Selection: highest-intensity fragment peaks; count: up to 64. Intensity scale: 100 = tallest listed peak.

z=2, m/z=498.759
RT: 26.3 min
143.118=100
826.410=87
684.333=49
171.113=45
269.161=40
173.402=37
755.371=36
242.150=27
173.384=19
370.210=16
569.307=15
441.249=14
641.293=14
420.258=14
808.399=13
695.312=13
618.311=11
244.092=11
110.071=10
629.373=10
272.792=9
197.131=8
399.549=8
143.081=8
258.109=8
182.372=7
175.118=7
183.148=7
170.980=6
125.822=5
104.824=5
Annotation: 269.16 [y2 +HL] | 370.21 [y3 +T] | 441.25 [y4 +A] | 569.31 [y5 +Q] | 684.33 [y6 +D] | 755.37 [y7 +A] | 826.41 [y8 +A] | 171.11 [b2 +GI] | 242.15 [b3 +A] | 808.40 [y8-H2O] | 143.12 [a2] | 143.08 [int AA] | 244.09 [int DQ] | 258.11 [int AAD] | 110.07 [H immonium]
Candidates, best first:
* GIAADQATHL, probability 99%
Explained intensity: 73%; Backbone bonds with an ion: 7 of 9; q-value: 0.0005; Specificity: one end was not made by the enzyme; Order taken from the database: G1-I2, H9-L10

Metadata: organism=Ferrimicrobium acidiphilum DSM 19497. Sample conditions: run type: fraction series; strain: DSM 19497; material: cells; fraction: basic reverse phase fraction 03. Proteolysis was carried out with trypsin. The instrument was Orbitrap Fusion, and the fragmentation method was HCD.